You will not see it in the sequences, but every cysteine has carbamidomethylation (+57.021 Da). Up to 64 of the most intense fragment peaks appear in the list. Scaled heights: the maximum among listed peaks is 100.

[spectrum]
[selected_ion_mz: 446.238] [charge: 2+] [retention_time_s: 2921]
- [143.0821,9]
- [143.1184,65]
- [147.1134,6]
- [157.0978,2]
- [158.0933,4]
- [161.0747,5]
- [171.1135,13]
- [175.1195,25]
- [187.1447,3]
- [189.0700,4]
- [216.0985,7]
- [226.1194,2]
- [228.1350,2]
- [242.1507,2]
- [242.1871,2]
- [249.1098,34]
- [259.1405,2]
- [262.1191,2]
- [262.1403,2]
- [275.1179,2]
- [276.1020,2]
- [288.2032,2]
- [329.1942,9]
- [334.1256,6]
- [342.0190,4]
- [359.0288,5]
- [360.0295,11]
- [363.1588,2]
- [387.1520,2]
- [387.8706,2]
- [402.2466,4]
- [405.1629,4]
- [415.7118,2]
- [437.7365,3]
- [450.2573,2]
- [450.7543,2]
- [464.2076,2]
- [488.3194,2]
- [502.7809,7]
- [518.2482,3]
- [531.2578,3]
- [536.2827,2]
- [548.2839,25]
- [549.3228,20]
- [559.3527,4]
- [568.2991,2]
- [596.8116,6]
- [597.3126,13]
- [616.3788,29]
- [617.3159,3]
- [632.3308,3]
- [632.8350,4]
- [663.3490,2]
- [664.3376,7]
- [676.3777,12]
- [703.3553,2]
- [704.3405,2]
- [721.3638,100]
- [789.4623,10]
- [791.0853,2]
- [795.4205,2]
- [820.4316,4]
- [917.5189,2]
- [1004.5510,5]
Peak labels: 143.1184 [a2]; 157.0978 [internal-VG]; 158.0933 [y1-NH3]; 171.1135 [b2]; 175.1195 [y1]; 228.1350 [b3]; 262.1191 [internal-FN]; 288.2032 [y2]; 402.2466 [y3]; 664.3376 [y5]; 703.3553 [y6-H2O]; 704.3405 [y6-NH3]; 721.3638 [y6]; 820.4316 [y7]
Leading candidate: AVGDFNLR (confidence 0.99)
Modifications: none
Calculated monoisotopic mass: 890.4610 Da
Matched intensity: 44%
Cleavages seen: 6 of 7
Protein: G domain-containing protein (CHLRE_14g616600v5, A0A2K3CXP1)
Residues whose order the peaks leave open: D4-F5
Likely interfering peptide: AAGMSQLKPFER/3 at m/z 445.57, with 143.0821 [b2]; 548.2839 [y4]; 676.3777 [y5]; 789.4623 [y6]; 917.5189 [y7]; 1004.5510 [y8]

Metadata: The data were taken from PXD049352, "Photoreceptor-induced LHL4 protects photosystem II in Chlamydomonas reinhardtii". The sample analysed here came from Chlamydomonas reinhardtii. The peptides come from proteins digested with trypsin. Instrument used: Orbitrap Exploris 480.